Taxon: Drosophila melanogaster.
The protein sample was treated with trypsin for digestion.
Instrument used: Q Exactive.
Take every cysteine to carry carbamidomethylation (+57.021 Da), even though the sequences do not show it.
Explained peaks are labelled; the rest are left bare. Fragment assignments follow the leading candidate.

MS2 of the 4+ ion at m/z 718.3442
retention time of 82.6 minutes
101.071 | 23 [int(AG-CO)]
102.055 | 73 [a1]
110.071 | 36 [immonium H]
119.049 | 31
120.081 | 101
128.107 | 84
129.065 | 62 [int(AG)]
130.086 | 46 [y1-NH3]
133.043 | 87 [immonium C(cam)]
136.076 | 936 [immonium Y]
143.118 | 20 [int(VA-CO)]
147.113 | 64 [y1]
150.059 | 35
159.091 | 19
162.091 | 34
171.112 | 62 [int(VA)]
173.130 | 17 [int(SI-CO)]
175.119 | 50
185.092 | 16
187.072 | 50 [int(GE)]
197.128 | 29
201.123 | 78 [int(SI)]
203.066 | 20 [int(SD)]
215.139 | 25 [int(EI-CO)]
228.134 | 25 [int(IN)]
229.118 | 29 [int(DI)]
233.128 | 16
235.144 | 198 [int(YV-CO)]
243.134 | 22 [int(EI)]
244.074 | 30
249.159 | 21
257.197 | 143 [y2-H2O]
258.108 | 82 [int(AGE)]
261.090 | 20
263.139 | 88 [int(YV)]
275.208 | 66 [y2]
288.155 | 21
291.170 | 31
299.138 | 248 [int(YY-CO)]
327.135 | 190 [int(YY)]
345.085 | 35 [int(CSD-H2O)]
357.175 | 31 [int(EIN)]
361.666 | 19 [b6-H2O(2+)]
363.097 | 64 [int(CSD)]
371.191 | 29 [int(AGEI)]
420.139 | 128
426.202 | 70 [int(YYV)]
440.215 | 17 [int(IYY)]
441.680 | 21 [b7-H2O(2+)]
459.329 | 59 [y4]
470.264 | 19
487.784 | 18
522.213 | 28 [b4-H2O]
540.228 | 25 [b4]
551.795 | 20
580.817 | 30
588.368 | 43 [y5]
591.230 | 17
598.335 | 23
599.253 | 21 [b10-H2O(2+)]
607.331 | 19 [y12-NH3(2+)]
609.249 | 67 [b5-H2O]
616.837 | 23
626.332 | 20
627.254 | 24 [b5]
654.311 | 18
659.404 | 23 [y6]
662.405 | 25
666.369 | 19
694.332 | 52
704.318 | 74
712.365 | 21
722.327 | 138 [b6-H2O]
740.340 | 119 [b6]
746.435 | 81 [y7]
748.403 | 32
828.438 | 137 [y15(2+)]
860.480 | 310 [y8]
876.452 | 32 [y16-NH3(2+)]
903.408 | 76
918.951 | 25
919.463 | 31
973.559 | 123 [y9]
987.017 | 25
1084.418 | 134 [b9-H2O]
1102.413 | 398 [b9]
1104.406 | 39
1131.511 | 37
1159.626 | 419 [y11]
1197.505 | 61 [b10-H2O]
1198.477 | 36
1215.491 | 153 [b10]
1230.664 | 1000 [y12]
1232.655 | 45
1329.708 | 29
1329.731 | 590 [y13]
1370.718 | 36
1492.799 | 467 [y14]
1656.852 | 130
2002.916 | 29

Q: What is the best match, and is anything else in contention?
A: ECLHSICSDIYYVAGEINSAEALKK, secure, 99%